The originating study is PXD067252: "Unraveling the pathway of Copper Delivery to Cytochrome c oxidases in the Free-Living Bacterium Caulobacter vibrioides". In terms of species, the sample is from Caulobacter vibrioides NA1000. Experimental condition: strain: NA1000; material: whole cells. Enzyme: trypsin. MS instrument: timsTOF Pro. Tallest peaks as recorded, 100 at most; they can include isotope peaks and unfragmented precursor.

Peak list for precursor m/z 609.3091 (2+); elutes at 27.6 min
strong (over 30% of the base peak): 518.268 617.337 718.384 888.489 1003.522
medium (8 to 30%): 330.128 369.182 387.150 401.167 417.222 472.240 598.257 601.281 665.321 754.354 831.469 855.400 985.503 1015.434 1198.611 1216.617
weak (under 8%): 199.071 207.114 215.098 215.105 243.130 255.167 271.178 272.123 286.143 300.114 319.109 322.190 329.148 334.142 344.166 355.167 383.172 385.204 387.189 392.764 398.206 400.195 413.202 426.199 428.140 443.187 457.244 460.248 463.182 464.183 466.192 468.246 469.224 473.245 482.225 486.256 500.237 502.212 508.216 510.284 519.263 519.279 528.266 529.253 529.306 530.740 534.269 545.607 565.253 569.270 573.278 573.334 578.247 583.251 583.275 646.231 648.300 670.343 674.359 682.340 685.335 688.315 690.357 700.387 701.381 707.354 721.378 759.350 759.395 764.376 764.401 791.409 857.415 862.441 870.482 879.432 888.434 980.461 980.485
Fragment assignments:
  417.222 y4
  518.268 y5
  617.337 y6
  718.384 y7
  831.469 y8
  888.489 y9
  1003.522 y10
  215.105 b2
  330.128 b3
  387.150 b4
  500.237 b5
  601.281 b6
  400.195 y4-NH3
  870.482 y9-H2O
  985.503 y10-H2O
  482.225 b5-H2O
  583.275 b6-H2O
  682.340 b7-H2O
  472.240 a5
  272.123 int. VDG
  387.189 int. DGLT
  473.245 a5 isotope
Leading candidate: DVDGLTVTNAGR
Reliability: near certain
Runners-up: none
PTMs: none
Molecular formula: C49H84N16O20
Monoisotopic mass: 1216.6048 Da
Precursor mass error: -0.9 ppm
Matched intensity: 55%
Bonds covered: 7 of 11
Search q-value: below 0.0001
Residues whose order the peaks leave open: D1-V2, N9-R12
Probable co-eluting peptide: TTC[+57.0215]TGVEM[+15.9949]FR (2+, m/z 609.27): y2 322.190, b4 464.183, y3 469.224, y6 754.354, y7 855.400, y8 1015.434